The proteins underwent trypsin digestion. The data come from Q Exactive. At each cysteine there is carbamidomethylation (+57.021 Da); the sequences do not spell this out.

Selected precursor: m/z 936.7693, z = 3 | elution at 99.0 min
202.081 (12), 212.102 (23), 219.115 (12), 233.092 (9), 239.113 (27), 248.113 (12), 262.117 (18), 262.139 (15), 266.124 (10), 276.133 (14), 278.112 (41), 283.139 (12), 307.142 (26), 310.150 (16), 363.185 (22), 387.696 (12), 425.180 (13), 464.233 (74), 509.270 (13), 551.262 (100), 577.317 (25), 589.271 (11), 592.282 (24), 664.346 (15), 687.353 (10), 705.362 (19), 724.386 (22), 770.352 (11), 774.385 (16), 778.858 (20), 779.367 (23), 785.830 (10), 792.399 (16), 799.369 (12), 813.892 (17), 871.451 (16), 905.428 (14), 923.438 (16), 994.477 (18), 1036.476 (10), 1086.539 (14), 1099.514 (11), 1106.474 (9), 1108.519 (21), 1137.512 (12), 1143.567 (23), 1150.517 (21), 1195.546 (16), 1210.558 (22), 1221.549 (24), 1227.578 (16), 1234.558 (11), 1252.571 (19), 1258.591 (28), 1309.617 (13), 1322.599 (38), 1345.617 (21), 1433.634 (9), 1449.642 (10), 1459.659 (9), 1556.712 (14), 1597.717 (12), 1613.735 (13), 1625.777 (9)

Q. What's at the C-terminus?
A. Lysine (K).

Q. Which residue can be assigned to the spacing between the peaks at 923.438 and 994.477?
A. The interval measures 71.039 and matches alanine (A), residue mass 71.037.

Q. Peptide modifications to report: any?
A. Modified: yes (deamidation on N17).

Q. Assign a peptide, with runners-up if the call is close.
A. HTAPGQLSMANSGPNSN(deam)GSQFFITTDK
Assignment confidence: 0.98
Also possible: n/a

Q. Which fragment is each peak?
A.
internal NS 202.08
internal PN 212.10
b(2) 239.11
y(2) 262.14
internal QF 276.13
internal PGQ 283.14
b(3) 310.15
y(3) 363.19
b(8)-18^2 387.70
internal FFIT 509.27
y(5) 577.32
b(12)-18^2 589.27
b(6) 592.28
b(7)-18 687.35
b(7) 705.36
y(6) 724.39
y(14)-17^2 770.35
b(8)-18 774.39
y(14)^2 778.86
y(14)^2 13C 779.37
b(8) 792.40
y(7) 871.45
b(9)-18 905.43
b(9) 923.44
b(10) 994.48
y(9) 1086.54
b(11) 1108.52
y(10) 1143.57
b(12) 1195.55
b(13)-18 1234.56
b(13) 1252.57
y(11) 1258.59
b(26)-18^2 1322.60
y(12) 1345.62
y(13) 1459.66
y(14) 1556.71
y(15) 1613.74